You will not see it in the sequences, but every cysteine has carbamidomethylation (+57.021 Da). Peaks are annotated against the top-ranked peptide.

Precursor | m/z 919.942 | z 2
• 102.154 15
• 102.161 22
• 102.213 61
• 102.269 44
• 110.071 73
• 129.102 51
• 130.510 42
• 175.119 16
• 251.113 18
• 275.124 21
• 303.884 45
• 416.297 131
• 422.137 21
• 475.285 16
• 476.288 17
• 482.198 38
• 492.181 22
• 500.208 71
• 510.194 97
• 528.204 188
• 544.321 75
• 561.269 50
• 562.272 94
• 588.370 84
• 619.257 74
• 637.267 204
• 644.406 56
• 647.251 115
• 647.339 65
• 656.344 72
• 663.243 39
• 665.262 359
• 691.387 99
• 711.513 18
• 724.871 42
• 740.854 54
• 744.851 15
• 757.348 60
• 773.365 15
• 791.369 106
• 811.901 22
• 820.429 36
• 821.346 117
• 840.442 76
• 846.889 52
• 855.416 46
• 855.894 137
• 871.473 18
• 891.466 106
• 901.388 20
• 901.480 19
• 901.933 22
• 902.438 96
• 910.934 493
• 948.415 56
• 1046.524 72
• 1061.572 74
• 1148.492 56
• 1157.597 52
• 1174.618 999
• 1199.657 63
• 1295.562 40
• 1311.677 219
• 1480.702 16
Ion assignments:
110.071 imm H
129.102 y1-H2O
251.113 internal HP[+15.9949]
275.124 internal HH
500.208 a5
510.194 b5-H2O
528.204 b5
544.321 y5
637.267 a6
647.251 b6-H2O
647.339 y12-H2O 2+
656.344 y12 2+
665.262 b6
691.387 y6
724.871 y13 2+
811.901 y15 2+
820.429 y7
846.889 b16 2+
855.416 y16 2+
891.466 y8
910.934 precursor-H2O 2+
948.415 b9
1061.572 y10
1148.492 b11
1157.597 y11-NH3
1174.618 y11
1295.562 b12
1311.677 y12
Top candidate: ESSSHHP[+15.9949]GIAEFPSRGK
Estimated confidence: 90%
Also possible: -
Chemical formula: C78H119N25O27 | Explained intensity: 68% | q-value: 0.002 | Source protein: Fibrinogen alpha chain (FGA, P02671) | Residues the ladder does not order: G8-I9, P13-G16

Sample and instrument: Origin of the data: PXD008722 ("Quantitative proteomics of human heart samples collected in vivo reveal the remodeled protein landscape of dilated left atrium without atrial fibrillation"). The sample under study is from Homo sapiens. The sample: material: right atrium biopsy; clinical group: mitral valve regurgitation; fraction: 3. Proteolytic enzyme: trypsin. Instrument used: Q Exactive. Fragmentation used: HCD.